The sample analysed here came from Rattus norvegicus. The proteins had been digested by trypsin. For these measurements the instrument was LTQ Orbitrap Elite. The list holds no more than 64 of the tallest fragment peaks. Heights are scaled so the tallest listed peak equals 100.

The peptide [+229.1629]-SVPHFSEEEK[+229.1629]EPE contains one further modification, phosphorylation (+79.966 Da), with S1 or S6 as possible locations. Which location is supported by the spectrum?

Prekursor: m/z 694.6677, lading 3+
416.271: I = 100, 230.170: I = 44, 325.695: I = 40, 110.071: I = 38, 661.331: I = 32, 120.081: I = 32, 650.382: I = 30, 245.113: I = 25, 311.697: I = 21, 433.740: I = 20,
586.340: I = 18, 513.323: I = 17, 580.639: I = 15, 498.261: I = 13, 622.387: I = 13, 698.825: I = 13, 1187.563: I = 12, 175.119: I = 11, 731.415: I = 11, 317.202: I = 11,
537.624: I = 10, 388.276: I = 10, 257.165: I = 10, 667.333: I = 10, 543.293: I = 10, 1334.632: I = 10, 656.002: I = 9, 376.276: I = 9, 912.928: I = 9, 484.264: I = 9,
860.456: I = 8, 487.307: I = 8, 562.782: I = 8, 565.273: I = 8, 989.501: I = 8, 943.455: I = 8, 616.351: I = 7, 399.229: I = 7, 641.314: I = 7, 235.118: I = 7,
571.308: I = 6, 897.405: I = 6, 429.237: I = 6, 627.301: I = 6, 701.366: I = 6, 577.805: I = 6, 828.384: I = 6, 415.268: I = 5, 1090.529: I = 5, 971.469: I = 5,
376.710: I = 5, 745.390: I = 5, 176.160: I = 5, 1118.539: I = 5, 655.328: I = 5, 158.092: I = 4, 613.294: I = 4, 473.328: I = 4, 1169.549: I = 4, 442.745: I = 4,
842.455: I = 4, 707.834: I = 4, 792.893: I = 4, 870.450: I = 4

S6 carries the modification: [+229.1629]-SVPHFS[+79.9663]EEEK[+229.1629]EPE. b4^2+ at 325.695, b2 at 416.271 and b4 at 650.382 will fit S6 but will not fit S1.

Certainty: 0.99
Identified fragments: 245.113 -> y2 | 731.415 -> y4 | 860.456 -> y5 | 989.501 -> y6 | 1118.539 -> y7 | 317.202 -> b1 | 416.271 -> b2 | 513.323 -> b3 | 650.382 -> b4 | 325.695 -> b4^2+ | 399.229 -> b5^2+ | 1187.563 -> y8-H3PO4 | 1334.632 -> y9-H3PO4 | 433.740 -> b6-H3PO4^2+ | 498.261 -> b7-H3PO4^2+ | 562.782 -> b8-H3PO4^2+ | 627.301 -> b9-H3PO4^2+ | 870.450 -> b11-H3PO4^2+ | 388.276 -> a2 | 622.387 -> a4 | 235.118 -> int. PH | 487.307 -> int. EK[+229.1629] | 616.351 -> int. EEK[+229.1629] | 745.390 -> int. EEEK[+229.1629] | 110.071 -> Imm-H | 120.081 -> Imm-F | 230.170 -> intact tag